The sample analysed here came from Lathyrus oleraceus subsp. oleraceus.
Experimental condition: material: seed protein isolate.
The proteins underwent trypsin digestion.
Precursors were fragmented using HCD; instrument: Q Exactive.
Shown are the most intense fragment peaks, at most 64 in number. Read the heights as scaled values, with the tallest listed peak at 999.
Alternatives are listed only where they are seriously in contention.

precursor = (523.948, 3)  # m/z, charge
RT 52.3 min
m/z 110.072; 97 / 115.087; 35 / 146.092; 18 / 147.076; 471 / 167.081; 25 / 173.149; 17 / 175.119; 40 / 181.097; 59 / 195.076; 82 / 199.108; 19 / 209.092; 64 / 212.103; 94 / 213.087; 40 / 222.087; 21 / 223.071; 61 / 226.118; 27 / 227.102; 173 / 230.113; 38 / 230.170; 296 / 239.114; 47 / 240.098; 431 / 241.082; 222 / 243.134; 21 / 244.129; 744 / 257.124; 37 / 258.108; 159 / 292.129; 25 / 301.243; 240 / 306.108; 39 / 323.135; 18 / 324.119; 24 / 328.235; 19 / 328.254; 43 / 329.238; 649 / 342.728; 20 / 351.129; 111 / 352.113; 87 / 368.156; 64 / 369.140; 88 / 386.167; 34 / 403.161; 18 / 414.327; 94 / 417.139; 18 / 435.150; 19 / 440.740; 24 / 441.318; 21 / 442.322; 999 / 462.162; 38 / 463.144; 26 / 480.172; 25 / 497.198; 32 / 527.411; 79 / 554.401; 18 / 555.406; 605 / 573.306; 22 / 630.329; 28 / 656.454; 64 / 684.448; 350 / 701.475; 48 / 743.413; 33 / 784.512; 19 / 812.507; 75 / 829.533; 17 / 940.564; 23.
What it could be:
1. [TMT6plex]-VLLEQQEQEPQ: high, 99%
Chemical formula: C65[13C]4H113N16[15N]O24 | Calculated monoisotopic mass: 1568.8249 Da | Explained intensity: 76% | Measured neutral mass: 1568.822 Da | Residues the ladder does not order: E7-E9
Annotation: 147.076 -> y1 | 226.118 -> y2-H2O | 227.102 -> y2-NH3 | 230.113 -> EQ-CO internal | 230.170 -> tag ion | 240.098 -> EQ-H2O internal | 243.134 -> LE internal | 244.129 -> y2 | 257.124 -> QQ internal | 258.108 -> EQ internal | 301.243 -> a1 | 329.238 -> b1 | 368.156 -> EQQ-H2O internal | 386.167 -> EQQ internal | 414.327 -> a2 | 442.322 -> b2 | 527.411 -> a3 | 555.406 -> b3 | 656.454 -> a4 | 684.448 -> b4 | 784.512 -> a5 | 812.507 -> b5 | 940.564 -> b6